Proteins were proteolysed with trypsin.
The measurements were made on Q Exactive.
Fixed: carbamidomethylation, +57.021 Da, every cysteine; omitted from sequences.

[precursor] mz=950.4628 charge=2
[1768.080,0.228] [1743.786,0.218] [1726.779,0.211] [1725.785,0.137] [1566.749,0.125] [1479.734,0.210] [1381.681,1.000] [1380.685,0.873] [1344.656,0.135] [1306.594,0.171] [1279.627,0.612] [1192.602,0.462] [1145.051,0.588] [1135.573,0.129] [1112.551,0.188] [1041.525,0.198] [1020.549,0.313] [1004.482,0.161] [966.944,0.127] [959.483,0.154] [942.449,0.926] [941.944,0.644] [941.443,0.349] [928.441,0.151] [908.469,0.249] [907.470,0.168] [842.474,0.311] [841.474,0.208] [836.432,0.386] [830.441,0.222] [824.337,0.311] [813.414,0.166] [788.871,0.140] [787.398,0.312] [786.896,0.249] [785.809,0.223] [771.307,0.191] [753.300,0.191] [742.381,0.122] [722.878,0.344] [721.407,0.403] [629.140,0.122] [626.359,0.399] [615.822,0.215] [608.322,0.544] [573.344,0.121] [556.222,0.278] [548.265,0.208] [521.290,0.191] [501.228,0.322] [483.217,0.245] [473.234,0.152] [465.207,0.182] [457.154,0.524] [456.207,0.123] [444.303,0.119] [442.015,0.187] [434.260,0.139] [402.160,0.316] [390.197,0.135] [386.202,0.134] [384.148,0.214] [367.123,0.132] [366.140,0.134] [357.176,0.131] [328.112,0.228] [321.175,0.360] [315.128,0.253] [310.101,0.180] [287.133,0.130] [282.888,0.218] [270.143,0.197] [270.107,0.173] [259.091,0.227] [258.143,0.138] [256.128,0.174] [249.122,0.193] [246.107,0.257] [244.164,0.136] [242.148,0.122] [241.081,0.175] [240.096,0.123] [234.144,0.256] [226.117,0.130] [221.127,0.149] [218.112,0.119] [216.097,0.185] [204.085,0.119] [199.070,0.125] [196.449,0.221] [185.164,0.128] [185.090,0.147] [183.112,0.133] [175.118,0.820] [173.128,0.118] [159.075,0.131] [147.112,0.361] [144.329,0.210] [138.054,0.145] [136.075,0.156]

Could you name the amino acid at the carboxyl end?
That is arginine (R).

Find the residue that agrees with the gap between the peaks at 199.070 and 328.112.
Observed 129.042, residue mass 129.043, matched to glutamate (E).

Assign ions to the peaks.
[(942.449, "p-NH3^2 isotope"), (175.118, "y1"), (941.944, "p-NH3^2"), (457.154, "b4"), (941.443, "p-H2O^2"), (787.398, "y14^2 isotope"), (824.337, "b8-H2O"), (556.222, "b5"), (786.896, "y14^2"), (328.112, "b3"), (830.441, "y7"), (615.822, "y11^2"), (1726.779, "b16 isotope"), (1041.525, "y9-NH3"), (771.307, "b7"), (753.300, "b7-H2O"), (310.101, "b3-H2O"), (813.414, "y7-NH3"), (959.483, "y8"), (1725.785, "b16"), (386.202, "VNTA internal"), (357.176, "VEAG internal"), (287.133, "NTA internal"), (199.070, "b2"), (742.381, "y6-NH3"), (573.344, "y4"), (444.303, "y3")]

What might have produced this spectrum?
(pyro)-QSEEVNTAVEAGEEIRR (90%)
Another precursor seems to contribute: TGSSSVTSGDLADISSLSSK [z=2] - y1 147.112, b2 159.075, y2 234.144, b3 246.107, y3 321.175, y4 434.260, y5 521.290, y6 608.322, y7 721.407, y8 836.432, y9 907.470, y10 1020.549, y11 1135.573, y12 1192.602, y13 1279.627, y14 1380.685